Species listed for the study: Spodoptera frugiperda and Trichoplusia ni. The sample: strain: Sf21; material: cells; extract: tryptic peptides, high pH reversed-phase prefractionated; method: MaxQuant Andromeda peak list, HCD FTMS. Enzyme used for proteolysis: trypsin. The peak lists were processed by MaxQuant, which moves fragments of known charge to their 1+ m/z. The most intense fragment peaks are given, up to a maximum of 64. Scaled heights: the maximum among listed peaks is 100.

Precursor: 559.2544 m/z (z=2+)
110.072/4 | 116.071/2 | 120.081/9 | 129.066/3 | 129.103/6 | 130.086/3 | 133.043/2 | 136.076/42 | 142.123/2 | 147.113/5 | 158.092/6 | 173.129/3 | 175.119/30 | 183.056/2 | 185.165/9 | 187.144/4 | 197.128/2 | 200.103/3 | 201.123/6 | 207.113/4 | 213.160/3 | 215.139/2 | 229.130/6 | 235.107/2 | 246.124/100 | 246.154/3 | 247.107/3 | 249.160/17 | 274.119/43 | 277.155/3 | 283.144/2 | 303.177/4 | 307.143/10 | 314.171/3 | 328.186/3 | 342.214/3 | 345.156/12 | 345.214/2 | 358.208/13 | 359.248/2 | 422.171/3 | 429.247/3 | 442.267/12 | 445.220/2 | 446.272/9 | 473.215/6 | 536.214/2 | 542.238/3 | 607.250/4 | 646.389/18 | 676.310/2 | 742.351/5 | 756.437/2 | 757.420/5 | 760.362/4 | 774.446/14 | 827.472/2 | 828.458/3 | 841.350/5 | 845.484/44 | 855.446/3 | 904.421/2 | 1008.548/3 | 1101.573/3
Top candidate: YLSFANDC[Carbamidomethyl]K
Conf.: 99%
Mods: carbamidomethylation on C8
Elemental formula: C49H72N12O16S
Monoisotopic mass: 1116.4910 Da
Precursor error: +2.9 ppm
Explained intensity: 20%
Bond coverage: 6 of 8
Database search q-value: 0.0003
Annotation: Imm-Y at 136.076 | a2 at 249.160 | y2 at 307.143 | Imm-F at 120.081 | y1-H2O at 129.103 | y7 at 841.350 | y1 at 147.113 | y5 at 607.250 | b2 at 277.155 | y1-NH3 at 130.086 | y3 at 422.171 | Imm-C(cam) at 133.043 | y4 at 536.214